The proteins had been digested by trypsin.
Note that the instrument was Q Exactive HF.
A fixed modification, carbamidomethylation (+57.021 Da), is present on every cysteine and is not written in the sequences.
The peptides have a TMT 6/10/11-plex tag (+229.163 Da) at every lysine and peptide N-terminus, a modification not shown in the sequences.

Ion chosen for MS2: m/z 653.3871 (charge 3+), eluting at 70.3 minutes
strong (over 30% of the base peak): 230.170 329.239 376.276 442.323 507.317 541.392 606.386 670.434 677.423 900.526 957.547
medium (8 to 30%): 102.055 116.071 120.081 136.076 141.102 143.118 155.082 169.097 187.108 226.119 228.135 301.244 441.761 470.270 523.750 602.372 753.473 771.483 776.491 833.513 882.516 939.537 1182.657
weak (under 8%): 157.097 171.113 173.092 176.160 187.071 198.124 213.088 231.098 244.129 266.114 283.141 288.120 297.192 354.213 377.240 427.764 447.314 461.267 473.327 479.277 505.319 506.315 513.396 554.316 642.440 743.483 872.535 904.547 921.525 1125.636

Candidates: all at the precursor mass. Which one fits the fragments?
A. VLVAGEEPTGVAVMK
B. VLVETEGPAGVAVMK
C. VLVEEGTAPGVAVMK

Answer: B

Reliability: 99%
Ion assignments:
102.055,imm(E)
141.102,int. PA-CO
143.118,int. VA-CO
155.082,int. GP
157.097,int. GV
169.097,int. PA
171.113,int. VA
187.071,int. EG
213.088,int. ET-H2O
226.119,int. GPA
228.135,int. AGV
230.170,intact tag
231.098,int. ET
283.141,int. GPAG
288.120,int. TEG
301.244,a1
329.239,b1
376.276,y1
442.323,b2
507.317,y2
513.396,a3
541.392,b3
606.386,y3
642.440,a4
670.434,b4
677.423,y4
743.483,a5
753.473,b5-H2O
771.483,b5
776.491,y5
833.513,y6
872.535,a6
882.516,b6-H2O
900.526,b6
904.547,y7
939.537,b7-H2O
957.547,b7
1125.636,b9
1182.657,b10